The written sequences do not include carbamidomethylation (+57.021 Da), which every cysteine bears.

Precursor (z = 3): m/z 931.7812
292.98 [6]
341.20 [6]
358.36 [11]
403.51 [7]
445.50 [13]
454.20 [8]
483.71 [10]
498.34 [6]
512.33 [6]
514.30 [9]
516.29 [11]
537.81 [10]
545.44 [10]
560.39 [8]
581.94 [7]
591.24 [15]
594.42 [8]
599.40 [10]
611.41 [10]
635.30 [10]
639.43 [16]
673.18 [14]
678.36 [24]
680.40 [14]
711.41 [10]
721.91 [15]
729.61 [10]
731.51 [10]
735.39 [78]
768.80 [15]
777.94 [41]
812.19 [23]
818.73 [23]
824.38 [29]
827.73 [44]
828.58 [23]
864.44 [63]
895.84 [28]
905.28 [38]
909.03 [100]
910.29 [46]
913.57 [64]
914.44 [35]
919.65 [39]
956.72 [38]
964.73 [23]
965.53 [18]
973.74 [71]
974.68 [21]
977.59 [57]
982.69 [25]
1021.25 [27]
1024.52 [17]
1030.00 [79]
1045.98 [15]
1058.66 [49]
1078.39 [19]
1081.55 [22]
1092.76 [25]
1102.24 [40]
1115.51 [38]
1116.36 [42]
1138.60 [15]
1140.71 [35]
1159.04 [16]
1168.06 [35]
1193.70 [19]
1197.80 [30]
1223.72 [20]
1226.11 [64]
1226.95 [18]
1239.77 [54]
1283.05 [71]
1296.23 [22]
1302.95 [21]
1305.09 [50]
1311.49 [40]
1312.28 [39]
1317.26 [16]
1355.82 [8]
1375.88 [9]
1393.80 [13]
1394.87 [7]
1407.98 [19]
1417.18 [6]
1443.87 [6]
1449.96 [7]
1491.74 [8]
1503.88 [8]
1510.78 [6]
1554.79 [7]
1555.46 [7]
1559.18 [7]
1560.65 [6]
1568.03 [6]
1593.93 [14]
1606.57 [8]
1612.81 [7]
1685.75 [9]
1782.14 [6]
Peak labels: y4 591.24, y5 +S 678.36, y6 +G 735.39, y7 +E 864.44, y8 +L 977.59, y9 +Y 1140.71, y12^2+ +ADM 729.61, y13 +P 1554.79, y13^2+ 777.94, b10 1092.76, b11 +F 1239.77, b13 +PA 1407.98, b15^2+ +DM 827.73, b16^2+ +Y 909.03, b18^2+ +LE 1030.00, b19^2+ +G 1058.66, b20^2+ +S 1102.24, b22^2+ +DQ 1223.72, b23^2+ +Y 1305.09, b15-H2O^2+ 818.73, b17-H2O^2+ 956.72, b18-H2O^2+ 1021.25, b23-H2O^2+ 1296.23
Suggested sequence: GVLETR(+10)PELSFPADMYLEGSDQYR(+10)
Match confidence: 0.99
Runners-up: none
Formula: C110[13C]12H185N23[15N]8O41S
Share of listed intensity explained: 39%
Cleavages seen: 12 of 23
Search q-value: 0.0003
Protein: Isoleucine--tRNA ligase (ileS, A6QG93)
Protein positions: 537-560
Protein's organism: Staphylococcus aureus

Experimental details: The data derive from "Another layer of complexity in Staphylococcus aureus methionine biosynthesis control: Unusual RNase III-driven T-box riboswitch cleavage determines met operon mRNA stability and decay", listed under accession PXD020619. Sampled organism(s): Staphylococcus aureus subsp. aureus str. Newman. The digestion used trypsin. MS2 resolution: low (0.5 m/z tolerance).